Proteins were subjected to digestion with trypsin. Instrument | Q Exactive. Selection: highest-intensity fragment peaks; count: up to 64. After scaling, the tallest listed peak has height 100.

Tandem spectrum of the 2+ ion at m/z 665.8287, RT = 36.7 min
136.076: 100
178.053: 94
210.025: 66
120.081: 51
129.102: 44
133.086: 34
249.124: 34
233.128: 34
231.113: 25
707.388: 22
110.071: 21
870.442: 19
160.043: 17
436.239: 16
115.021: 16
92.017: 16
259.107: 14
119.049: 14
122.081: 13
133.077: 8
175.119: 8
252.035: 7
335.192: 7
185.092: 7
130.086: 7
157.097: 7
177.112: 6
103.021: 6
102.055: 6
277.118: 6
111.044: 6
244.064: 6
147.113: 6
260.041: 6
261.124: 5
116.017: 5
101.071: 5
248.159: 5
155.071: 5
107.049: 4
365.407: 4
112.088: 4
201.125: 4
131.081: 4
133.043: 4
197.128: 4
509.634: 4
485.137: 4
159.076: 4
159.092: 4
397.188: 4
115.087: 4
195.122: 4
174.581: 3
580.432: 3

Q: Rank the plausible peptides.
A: EFSPYGTITSTK, near certain

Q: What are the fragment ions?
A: 102.055 a1, 120.081 imm. F, 129.102 y1-H2O, 130.086 y1-NH3, 136.076 imm. Y, 147.113 y1, 248.159 y2, 249.124 a2, 259.107 b2-H2O, 277.118 b2, 335.192 y3, 436.239 y4, 707.388 y7, 870.442 y8

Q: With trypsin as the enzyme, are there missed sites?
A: There are none.

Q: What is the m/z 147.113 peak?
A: You are looking at y1 at m/z 147.113, which corresponds to the last residue (K), charge 1+.